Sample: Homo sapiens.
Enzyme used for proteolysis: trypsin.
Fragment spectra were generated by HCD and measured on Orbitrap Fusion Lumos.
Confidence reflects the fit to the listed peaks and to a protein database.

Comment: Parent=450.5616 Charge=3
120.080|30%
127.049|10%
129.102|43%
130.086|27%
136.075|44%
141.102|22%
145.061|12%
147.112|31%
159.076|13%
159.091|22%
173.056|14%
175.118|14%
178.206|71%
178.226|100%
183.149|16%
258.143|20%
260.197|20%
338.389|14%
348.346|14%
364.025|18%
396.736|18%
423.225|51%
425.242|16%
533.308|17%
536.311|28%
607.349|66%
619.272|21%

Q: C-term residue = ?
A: That is lysine (K).

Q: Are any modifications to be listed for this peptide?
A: Yes, namely a diglycine remnant of ubiquitin on K6.

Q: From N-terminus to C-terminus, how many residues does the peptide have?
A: 11 residues long.

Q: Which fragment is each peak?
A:
- F immonium, 120.080
- y1-H2O, 129.102
- y1-NH3, 130.086
- a2, 145.061
- y1, 147.112
- b2, 173.056
- y2-H2O, 258.143
- y3, 423.225
- y6²⁺, 425.242
- y4, 536.311
- y5, 607.349

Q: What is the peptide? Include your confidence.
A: DGEQAK[+114.0429]ALFEK
Probability: 99%

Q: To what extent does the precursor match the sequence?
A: Using the theoretical m/z of 450.5614, one obtains an error of +0.5 ppm.

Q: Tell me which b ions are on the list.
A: b2.